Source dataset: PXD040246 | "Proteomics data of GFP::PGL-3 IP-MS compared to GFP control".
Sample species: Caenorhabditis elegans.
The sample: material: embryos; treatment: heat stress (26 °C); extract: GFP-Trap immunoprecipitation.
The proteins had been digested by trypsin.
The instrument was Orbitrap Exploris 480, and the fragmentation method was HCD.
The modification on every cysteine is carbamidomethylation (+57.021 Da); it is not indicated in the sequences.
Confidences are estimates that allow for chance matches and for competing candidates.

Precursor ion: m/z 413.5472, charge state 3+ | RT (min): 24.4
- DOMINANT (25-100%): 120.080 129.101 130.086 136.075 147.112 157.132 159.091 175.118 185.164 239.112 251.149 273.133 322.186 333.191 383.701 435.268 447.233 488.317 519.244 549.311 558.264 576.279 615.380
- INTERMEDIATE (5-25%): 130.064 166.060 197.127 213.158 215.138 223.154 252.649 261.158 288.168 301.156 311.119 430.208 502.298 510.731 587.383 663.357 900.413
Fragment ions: 147.112 y1+; 333.191 y2+; 447.233 y3+; 576.279 y4+; 322.186 b3+; 435.268 b4+; 549.311 b5+; 663.357 b6+; 129.101 y1-H2O+; 130.086 y1-NH3+; 430.208 y3-NH3+; 558.264 y4-H2O+; 900.413 y7-NH3+; 519.244 y8-NH3++; 157.132 a2+; 223.154 int IH-CO; 251.149 int IH; 159.091 immonium W
Proposed peptides:
#1 AIHLNNENWK (0.99)
Mods: none | Chemical formula: C55H83N17O16 | Calculated mass: 1237.6204 Da | Precursor mass error: -0.5 ppm | Matched intensity: 58% | Backbone bonds with an ion: 7 of 9 | Organism: Caenorhabditis elegans | Measured neutral mass: 1237.620 Da